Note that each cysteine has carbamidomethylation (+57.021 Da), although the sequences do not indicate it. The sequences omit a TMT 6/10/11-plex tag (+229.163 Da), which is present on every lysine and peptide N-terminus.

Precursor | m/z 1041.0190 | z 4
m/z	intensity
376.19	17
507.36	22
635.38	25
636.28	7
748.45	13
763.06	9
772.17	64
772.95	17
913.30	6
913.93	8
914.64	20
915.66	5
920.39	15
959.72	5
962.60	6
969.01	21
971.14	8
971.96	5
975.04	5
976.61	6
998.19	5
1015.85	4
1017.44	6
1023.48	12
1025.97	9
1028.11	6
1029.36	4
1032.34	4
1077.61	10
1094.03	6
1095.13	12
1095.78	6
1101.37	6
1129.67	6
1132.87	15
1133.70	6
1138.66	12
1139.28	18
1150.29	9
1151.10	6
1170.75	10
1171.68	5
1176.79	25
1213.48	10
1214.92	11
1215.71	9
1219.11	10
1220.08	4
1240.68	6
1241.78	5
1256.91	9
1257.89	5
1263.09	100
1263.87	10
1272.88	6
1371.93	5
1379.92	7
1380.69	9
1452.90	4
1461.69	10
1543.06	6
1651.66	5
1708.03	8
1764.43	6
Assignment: NLYDSM[Oxidation]ESKPSVDSGTLEDNTYYTDLLQMK [99%]
PTMs: oxidation on M6
Elemental formula: C172[13C]12H289N38[15N]3O63S2
Theoretical neutral mass: 4160.0426 Da
From protein: Protein Spindly (SPDL1, Q96EA4)
Residues: 345-374
Protein's organism: Homo sapiens
Marked peaks:
y1	376.19
y2	507.36
y3	635.38
y3 isotope	636.28
y4	748.45
b9-H2O 2+	763.06
b9 2+	772.17
b13 2+	971.14
y6	976.61
y7	1077.61
b16 2+	1094.03
b17 2+	1150.29
b18 2+	1214.92
y8	1240.68
y8 isotope	1241.78
b19-H2O 2+	1263.09
b21 2+	1379.92
b22 2+	1461.69

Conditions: Sample organism: Homo sapiens. The protein sample was treated with trypsin for digestion. Tandem mass spectra were obtained on Orbitrap Fusion Lumos by means of CID fragmentation. MS2 resolution: low (0.5 m/z tolerance).